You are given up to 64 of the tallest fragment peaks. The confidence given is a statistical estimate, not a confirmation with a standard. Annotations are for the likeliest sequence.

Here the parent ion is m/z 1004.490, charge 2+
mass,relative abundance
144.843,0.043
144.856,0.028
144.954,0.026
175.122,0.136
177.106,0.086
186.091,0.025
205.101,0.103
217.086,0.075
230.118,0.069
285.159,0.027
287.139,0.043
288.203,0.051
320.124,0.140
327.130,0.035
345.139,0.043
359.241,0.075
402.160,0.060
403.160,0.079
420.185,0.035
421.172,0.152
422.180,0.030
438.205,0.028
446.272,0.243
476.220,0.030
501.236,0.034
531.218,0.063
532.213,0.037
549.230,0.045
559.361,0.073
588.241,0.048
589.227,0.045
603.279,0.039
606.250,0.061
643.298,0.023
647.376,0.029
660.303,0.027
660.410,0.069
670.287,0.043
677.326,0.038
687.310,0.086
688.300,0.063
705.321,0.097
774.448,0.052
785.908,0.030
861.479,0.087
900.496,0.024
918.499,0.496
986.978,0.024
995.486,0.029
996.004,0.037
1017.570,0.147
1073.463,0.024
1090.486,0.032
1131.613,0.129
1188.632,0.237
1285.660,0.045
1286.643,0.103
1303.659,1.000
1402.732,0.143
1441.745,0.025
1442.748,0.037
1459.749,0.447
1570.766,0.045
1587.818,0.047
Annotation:
  1303.659 y13+
  918.499 y9+
  1459.749 y15+
  446.272 y4+
  1188.632 y12+
  421.172 b4+
  1017.570 y10+
  1402.732 y14+
  320.124 b3+
  175.122 y1+
  1131.613 y11+
  1286.643 y13-NH3+
  205.101 b2+
  705.321 b7+
  861.479 y8+
  687.310 b7-H2O+
  403.160 b4-H2O+
  359.241 y3+
  559.361 y5+
  660.410 y6+
  688.300 b7-NH3+
  531.218 b5-H2O+
  606.250 b6+
  402.160 int(DTQG)
  774.448 y7+
  288.203 y2+
  588.241 b6-H2O+
  1587.818 y16+
  1570.766 y16-NH3+
  549.230 b5+
  1285.660 y13-H2O+
  589.227 b6-NH3+
  345.139 int(DTQ)
  677.326 a7+
  1442.748 y15-H2O+ 13C
  327.130 int(DTQ-H2O)
  1090.486 b11+
  995.486 p-H2O++
  1441.745 y15-H2O+
  1073.463 b11-NH3+
  900.496 y9-H2O+
Top candidate: GFDTQGVDGNVGSNTISAIR, high
Mods: none; Formula: C83H134N26O32; Monoisotopic mass: 2006.9657 Da; Bonds covered: 18 of 19; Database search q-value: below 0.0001; Protein's organism: Paracoccus denitrificans

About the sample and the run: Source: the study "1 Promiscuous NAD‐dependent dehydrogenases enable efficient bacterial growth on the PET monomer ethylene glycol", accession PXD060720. Sample organism: Paracoccus denitrificans SD1. The sample: material: cells. The protease here was trypsin. Instrument: Orbitrap Exploris 480, HCD.